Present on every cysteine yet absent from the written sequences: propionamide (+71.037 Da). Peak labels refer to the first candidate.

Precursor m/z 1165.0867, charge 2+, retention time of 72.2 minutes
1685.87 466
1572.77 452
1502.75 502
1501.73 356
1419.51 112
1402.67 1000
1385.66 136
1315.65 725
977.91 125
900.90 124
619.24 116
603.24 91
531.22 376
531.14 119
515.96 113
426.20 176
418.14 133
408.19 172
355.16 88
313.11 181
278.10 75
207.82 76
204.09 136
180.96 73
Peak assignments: 1315.65 -> y13 | 1402.67 -> y14 +S | 1501.73 -> y15 +V | 1572.77 -> y16 +A | 1685.87 -> y17 +L | 418.14 -> b3 +ENC | 531.22 -> b4 +L | 1385.66 -> y14-NH3
Suggested sequence: ENCLILAVSPANSDLANSDALK
Estimated probability: 90%
Formula: C98H165N27O36S
Error: -1.8 ppm
Bond coverage: 7 of 21
Protein match: Dynamin-1 (DNM1, Q05193)

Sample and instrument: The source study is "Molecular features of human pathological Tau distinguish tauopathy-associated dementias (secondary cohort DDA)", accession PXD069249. The sample derives from Homo sapiens. Recorded for this sample: material: brain tissue, Brodmann area 39; extract: sarkosyl-insoluble fraction; clinical group: progressive supranuclear palsy. Proteins were subjected to digestion with trypsin. Mass spectrometer Q Exactive HF, fragmentation HCD.